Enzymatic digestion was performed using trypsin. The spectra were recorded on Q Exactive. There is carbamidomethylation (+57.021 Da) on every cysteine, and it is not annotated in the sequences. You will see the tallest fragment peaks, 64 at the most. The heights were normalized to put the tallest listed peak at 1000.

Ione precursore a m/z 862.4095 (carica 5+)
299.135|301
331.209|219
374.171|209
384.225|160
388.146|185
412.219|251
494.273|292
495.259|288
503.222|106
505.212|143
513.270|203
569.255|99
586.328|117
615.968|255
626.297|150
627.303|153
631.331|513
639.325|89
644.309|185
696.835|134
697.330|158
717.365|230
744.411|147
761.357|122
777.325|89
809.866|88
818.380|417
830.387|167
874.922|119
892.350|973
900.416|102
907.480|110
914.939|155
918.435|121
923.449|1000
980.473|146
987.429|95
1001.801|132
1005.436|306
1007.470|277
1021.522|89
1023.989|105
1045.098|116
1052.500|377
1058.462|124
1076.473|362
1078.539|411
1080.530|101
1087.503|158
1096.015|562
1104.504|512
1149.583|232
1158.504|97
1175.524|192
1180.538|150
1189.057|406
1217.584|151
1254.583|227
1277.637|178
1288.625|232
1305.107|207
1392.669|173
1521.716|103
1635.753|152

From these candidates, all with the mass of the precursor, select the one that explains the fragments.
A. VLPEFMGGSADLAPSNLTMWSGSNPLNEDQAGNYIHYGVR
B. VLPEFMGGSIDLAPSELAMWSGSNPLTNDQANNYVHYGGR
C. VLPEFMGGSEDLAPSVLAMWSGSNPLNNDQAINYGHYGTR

Select A (VLPEFMGGSADLAPSNLTMWSGSNPLNEDQAGNYIHYGVR). Matched b and y ions: 33 for A, 6 for B and 4 for C.

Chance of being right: 0.99
Peak identities: 331.21 y3+, 494.27 y4+, 631.33 y5+, 744.41 y6+, 907.48 y7+, 1021.52 y8+, 1078.54 y9+, 1149.58 y10+, 1277.64 y11+, 639.33 y11++, 1392.67 y12+, 696.84 y12++, 1521.72 y13+, 761.36 y13++, 1635.75 y14+, 818.38 y14++, 874.92 y15++, 923.45 y16++, 615.97 y16+++, 980.47 y17++, 1023.99 y18++, 1052.50 y19++, 1096.02 y20++, 1189.06 y21++, 1254.58 y22++, 1305.11 y23++, 1007.47 y27+++, 586.33 b5+, 717.37 b6+, 918.44 b9+, 1104.50 b11+, 1217.58 b12+, 1288.63 b13+, 809.87 y14-NH3++, 914.94 y16-NH3++, 1087.50 y20-NH3++, 1180.54 y21-NH3++, 299.14 PSN internal, 374.17 PEF internal, 412.22 PSNL internal, 505.21 PEFM internal, 513.27 PSNLT internal, 569.26 PLNED internal, 644.31 PSNLTM internal, 697.33 y12++ iso1